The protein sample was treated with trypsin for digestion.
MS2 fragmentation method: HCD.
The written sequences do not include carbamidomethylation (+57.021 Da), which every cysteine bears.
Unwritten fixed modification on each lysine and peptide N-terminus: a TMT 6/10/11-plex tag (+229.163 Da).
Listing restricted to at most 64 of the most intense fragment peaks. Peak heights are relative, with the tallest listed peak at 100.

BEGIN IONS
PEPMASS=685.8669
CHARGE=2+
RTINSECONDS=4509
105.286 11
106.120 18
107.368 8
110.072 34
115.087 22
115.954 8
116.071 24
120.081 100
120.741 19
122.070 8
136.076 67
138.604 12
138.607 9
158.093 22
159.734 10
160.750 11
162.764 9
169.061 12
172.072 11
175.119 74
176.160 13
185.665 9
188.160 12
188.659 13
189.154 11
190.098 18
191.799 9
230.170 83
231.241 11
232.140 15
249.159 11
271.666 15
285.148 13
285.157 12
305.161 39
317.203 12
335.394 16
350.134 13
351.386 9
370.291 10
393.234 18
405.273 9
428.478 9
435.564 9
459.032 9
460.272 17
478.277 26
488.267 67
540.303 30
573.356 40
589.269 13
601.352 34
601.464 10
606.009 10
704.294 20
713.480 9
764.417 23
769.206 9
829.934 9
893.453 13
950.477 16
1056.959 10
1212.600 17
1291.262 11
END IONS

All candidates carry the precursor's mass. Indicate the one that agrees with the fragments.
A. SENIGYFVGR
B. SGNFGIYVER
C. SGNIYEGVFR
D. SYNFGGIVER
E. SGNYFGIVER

Option: C; peptide: SGNIYEGVFR. Matched b and y ions: 5 for A, 3 for B, 8 for C, 2 for D and 3 for E.

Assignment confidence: confident, 99%
Marked peaks:
- 175.119: y1
- 478.277: y4
- 317.203: b1
- 488.267: b3
- 601.352: b4
- 764.417: b5
- 893.453: b6
- 950.477: b7
- 158.093: y1-NH3
- 305.161: y2-NH3
- 460.272: a3
- 573.356: a4
- 172.072: int. GN
- 285.157: int. GNI
- 350.134: int. YEG
- 120.081: imm. F
- 136.076: imm. Y
- 230.170: tag ion